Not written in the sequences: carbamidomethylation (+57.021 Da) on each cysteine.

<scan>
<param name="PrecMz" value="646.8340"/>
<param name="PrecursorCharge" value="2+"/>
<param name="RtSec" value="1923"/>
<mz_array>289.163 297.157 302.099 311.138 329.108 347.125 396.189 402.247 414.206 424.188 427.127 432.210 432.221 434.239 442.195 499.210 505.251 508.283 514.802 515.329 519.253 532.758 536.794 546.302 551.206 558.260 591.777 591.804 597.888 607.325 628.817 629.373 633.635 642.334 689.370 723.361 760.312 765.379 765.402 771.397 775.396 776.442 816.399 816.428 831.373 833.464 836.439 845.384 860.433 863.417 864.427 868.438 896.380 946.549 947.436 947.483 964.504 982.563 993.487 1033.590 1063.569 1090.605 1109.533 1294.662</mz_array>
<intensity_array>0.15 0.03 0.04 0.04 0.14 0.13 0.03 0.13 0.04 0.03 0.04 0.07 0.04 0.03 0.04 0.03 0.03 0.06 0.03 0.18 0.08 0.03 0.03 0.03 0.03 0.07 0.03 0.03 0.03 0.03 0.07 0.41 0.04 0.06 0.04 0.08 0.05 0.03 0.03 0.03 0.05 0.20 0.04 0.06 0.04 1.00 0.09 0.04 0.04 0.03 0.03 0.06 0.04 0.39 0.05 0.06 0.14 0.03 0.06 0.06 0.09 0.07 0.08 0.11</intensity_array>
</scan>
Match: DSGSLGFNIIGGR
Conf.: confident
Next best: none
Theoretical neutral mass: 1291.6521 Da; Precursor mass error: +1.1 ppm; Taxon: Mus musculus; Neutral mass: 1291.653 Da
Peak labels: y3 at 289.163 | b4-H2O at 329.108 | b4 at 347.125 | y4 at 402.247 | b5-H2O at 442.195 | b6-H2O at 499.210 | y10-H2O++ at 508.283 | y5 at 515.329 | y11-H2O++ at 536.794 | y6 at 629.373 | y7 at 776.442 | y8-NH3 at 816.428 | y8 at 833.464 | y9 at 946.549 | y10 at 1033.590 | y11 at 1090.605

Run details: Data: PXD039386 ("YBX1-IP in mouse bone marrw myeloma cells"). Sample origin: Mus musculus. Cell lysis, YBX1 immunoprecipitation, SDS-PAGE, in-gel reduction (DTT), alkylation (iodoacetamide) and trypsin digestion, peptide extraction with acetonitrile/formic acid; LC-MS/MS on Q Exactive HF. Recorded for this sample: material: bone marrow myeloma cells; treatment: immunoprecipitation with anti-YBX1 antibody; extract: YBX1 immunoprecipitate, in-gel trypsin digest. Enzymatic digestion was performed using trypsin. Instrument used: Q Exactive HF. Fragmentation used: CID.